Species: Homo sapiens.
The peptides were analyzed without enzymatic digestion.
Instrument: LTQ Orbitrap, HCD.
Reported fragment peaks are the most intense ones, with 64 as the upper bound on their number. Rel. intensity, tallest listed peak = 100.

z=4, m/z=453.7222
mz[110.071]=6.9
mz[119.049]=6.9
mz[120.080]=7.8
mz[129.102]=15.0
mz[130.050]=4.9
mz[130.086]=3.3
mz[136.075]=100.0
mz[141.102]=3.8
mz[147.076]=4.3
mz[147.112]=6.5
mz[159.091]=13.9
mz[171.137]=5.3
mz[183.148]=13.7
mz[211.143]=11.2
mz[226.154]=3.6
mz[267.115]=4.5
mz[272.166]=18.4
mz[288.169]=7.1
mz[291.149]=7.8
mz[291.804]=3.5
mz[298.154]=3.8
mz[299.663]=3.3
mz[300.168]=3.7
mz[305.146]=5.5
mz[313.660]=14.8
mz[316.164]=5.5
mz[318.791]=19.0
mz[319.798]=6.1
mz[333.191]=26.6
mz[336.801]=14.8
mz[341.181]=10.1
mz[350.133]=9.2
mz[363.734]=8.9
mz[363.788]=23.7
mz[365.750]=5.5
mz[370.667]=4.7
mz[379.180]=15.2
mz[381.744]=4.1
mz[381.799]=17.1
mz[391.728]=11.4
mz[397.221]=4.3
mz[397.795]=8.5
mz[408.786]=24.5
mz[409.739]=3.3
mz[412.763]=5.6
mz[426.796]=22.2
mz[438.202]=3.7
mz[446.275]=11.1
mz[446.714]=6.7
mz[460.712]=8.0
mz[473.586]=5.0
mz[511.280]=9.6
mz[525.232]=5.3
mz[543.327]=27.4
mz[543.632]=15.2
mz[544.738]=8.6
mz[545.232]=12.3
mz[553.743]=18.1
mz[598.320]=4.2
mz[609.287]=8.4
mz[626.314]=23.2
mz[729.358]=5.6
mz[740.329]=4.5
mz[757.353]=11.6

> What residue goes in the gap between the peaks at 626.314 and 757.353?
For a gap of 131.039, the match is methionine (M), with residue mass 131.040.

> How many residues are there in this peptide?
Its length is 14 residues.

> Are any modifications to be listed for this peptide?
No reportable modification.

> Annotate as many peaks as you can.
110.071	imm(H)
120.080	imm(F)
129.102	y1-H2O
130.086	y1-NH3
136.075	imm(Y)
147.112	y1
159.091	imm(W)
183.148	internal-PL-CO
211.143	internal-PL
272.166	y4 2+
300.168	internal-LW
305.146	b5-NH3 2+
313.660	b5 2+
316.164	y2-NH3
333.191	y2
350.133	internal-YEG
370.667	b6-NH3 2+
379.180	b6 2+
397.221	internal-PLW
446.275	y3
460.712	b7 2+
525.232	b8 2+
543.327	y4
544.738	b9-H2O 2+
545.232	b9-NH3 2+
553.743	b9 2+
598.320	a5
609.287	b5-NH3
626.314	b5
729.358	a6
740.329	b6-NH3
757.353	b6

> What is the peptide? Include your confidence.
  QGRFHMYEGYPLWK, confident, 99%

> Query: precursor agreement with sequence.
The theoretical m/z is 453.7226, which gives an error of -0.9 ppm.